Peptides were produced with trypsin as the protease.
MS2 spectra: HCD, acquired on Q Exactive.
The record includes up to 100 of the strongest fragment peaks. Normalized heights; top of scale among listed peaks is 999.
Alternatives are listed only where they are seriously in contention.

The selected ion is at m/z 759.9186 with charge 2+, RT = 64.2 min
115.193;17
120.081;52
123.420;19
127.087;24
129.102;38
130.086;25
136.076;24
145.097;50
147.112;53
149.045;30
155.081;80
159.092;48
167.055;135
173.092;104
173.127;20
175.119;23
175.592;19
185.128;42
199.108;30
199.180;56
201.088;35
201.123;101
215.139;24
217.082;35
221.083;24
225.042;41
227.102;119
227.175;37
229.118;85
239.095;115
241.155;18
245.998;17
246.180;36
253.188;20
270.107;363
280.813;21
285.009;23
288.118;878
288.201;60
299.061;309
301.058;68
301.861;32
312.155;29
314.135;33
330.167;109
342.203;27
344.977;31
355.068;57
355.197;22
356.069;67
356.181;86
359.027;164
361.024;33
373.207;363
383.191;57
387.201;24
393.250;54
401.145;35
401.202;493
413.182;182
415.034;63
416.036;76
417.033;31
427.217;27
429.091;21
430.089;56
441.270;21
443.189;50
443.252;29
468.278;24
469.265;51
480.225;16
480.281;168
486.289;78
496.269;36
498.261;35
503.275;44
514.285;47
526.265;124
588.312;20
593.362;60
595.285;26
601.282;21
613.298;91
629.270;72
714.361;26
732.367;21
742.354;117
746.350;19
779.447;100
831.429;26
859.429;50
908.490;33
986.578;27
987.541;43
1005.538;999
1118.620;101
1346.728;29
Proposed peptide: ATDLIPEWLSFVK
Conf.: 0.99
Runners-up: nothing close
Formula: C73H111N15O20 | Error: +6.4 ppm | Precursor neutral mass: 1517.823 Da | Order not fixed by the main ion series: A1-T2
Peak identities: 120.081 (immonium F), 129.102 (y1-H2O), 130.086 (y1-NH3), 145.097 (a2), 147.112 (y1), 155.081 (b2-H2O), 159.092 (immonium W), 173.092 (b2), 173.127 (internal LS-CO), 199.108 (internal PE-CO), 199.180 (internal LI-CO), 201.123 (internal LS), 217.082 (internal TD), 227.102 (internal PE), 227.175 (internal LI), 229.118 (internal DL), 246.180 (y2), 270.107 (b3-H2O), 288.118 (b3), 312.155 (internal TDL-H2O), 330.167 (internal TDL), 342.203 (internal DLI), 373.207 (a4), 383.191 (b4-H2O), 387.201 (internal WLS), 393.250 (y3), 401.202 (b4), 413.182 (internal PEW), 443.252 (internal TDLI), 480.281 (y4), 486.289 (a5), 496.269 (b5-H2O), 503.275 (y8++), 514.285 (b5), 526.265 (internal IPEW), 593.362 (y5), 613.298 (internal PEWLS), 779.447 (y6), 908.490 (y7), 987.541 (y8-H2O), 1005.538 (y8), 1118.620 (y9), 1346.728 (y11)